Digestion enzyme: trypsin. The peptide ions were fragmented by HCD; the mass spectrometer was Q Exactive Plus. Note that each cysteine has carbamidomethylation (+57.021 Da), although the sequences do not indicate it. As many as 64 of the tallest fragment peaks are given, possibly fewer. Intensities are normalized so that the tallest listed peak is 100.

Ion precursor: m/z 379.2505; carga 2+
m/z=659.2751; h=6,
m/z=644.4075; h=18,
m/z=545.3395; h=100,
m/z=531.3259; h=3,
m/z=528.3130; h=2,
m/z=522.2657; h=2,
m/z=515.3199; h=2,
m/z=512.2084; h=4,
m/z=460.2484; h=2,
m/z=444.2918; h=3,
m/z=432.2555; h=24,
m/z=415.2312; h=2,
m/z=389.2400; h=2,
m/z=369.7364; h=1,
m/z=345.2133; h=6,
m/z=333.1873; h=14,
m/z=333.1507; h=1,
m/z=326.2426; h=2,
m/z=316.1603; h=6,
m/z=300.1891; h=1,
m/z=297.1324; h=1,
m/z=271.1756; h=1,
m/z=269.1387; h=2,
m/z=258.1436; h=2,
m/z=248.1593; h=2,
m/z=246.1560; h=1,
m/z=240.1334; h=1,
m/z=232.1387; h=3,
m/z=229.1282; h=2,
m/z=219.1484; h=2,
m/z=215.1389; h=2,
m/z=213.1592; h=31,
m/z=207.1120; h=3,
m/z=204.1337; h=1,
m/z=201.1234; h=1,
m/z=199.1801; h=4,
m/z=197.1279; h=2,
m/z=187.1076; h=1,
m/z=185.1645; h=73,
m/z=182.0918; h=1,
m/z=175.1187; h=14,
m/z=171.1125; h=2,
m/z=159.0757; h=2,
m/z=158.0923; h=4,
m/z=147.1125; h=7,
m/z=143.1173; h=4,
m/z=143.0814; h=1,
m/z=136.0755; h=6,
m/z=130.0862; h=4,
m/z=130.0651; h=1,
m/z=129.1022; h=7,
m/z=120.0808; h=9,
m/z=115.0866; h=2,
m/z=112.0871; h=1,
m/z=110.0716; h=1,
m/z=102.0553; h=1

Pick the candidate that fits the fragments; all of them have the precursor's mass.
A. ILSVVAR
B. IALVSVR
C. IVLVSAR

IVLVSAR, labeled C. Matched b and y ion counts: 5 for A, 2 for B and 8 for C.

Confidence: 99%
Peak labels: 112.0871 -> immonium R-NH3 | 158.0923 -> y1-NH3 | 159.0757 -> internal SA | 175.1187 -> y1 | 185.1645 -> a2 | 187.1076 -> internal VS | 213.1592 -> b2 | 229.1282 -> y2-NH3 | 240.1334 -> internal VSA-H2O | 246.1560 -> y2 | 258.1436 -> internal VSA | 300.1891 -> internal LVS | 316.1603 -> y3-NH3 | 326.2426 -> b3 | 333.1873 -> y3 | 415.2312 -> y4-NH3 | 432.2555 -> y4 | 528.3130 -> y5-NH3 | 545.3395 -> y5 | 644.4075 -> y6